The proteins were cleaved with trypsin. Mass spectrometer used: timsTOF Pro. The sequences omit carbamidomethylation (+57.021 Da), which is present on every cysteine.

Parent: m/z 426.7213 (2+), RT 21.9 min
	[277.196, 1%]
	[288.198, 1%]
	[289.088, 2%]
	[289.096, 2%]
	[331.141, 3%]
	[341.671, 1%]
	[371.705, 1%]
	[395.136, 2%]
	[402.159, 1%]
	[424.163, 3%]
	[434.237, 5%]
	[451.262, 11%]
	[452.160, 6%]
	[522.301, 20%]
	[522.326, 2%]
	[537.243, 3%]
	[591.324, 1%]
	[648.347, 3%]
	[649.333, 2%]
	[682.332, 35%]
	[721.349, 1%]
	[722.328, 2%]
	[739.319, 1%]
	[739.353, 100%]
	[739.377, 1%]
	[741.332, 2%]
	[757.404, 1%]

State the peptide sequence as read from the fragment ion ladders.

The neutral mass calculated from the precursor m/z 426.7213 and charge 2+ is 851.428 Da.

With water plus a proton (19.018) as the starting point, the y ladder from the C-terminus reads:
y2 288.198: +269.180 = possibly L/I + R (order not shown)
y3 451.262: +163.064 = Y
y4 522.301: +71.039 = A
y5 682.332: +160.031 = C(+57.02)
y6 739.353: +57.021 = G
From the last y ion to the whole peptide (MH+): 113.08 = L/I

Result: LGCAY[gap 269.180], incomplete where a mass is shown. Read L as L or I.

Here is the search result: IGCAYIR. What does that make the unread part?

269.180 Da is IR, whose residues add up to 269.185.
Its calculated mass is 851.432 Da, and the precursor gives 851.428.

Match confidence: 99%
Interpreted peaks:
- y2, 288.198
- y3, 451.262
- y4, 522.301
- y5, 682.332
- y5(2+), 341.671
- y6, 739.353
- b3, 331.141
- y3-17, 434.237
- y6-17, 722.328
- int GCA, 289.096
- int CAY, 395.136
- int GCAY, 452.160